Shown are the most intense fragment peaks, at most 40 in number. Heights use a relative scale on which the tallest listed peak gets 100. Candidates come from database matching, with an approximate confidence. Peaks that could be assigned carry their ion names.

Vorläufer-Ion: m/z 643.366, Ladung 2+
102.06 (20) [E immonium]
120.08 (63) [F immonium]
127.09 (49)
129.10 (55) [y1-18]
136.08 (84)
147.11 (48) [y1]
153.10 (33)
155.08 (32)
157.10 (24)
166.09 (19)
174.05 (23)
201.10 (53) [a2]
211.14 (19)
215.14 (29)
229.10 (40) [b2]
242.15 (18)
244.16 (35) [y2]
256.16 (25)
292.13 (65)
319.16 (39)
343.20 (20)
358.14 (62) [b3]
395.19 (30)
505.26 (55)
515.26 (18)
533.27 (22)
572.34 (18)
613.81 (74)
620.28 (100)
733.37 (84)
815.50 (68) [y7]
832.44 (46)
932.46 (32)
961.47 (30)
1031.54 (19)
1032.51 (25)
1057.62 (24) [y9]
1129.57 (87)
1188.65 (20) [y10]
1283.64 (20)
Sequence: PMELPFIITPK
Probability: 0.99
Could also be: none in contention
Modifications: none | Molecular formula: C62H100N12O15S | Calculated mass: 1284.7152 Da | Backbone bonds with an ion: 6 of 10 | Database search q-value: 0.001 | Residues the ladder does not order: P5-T9

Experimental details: For digestion, trypsin was used. Spectra were acquired by HCD fragmentation.